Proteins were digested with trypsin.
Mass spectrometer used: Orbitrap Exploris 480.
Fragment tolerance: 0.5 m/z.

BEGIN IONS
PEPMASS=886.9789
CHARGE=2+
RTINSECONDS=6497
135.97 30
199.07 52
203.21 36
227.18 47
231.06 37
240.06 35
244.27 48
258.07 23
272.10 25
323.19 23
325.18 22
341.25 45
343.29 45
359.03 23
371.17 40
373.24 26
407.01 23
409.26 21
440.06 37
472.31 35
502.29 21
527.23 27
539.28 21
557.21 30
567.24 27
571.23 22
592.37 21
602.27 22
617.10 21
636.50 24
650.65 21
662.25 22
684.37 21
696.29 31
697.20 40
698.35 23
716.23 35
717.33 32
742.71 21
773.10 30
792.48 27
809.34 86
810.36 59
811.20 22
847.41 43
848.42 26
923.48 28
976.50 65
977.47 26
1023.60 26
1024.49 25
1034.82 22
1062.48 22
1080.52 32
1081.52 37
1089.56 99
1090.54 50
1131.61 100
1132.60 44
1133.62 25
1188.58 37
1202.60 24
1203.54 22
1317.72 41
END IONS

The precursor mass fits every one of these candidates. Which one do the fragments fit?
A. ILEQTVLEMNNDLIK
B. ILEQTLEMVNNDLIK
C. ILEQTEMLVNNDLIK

Pick A, ILEQTVLEMNNDLIK. The b and y ions that match come to 9 for A, 6 for B and 5 for C.

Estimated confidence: 0.99
Assigned peaks: 199.07: a2 | 227.18: b2 | 373.24: y3 | 567.24: b5-H2O | 602.27: y5 | 636.50: y11-H2O(2+) | 684.37: b6 | 716.23: y6 | 847.41: y7 | 848.42: y7+i | 976.50: y8 | 977.47: y8+i | 1089.56: y9 | 1090.54: y9+i | 1188.58: y10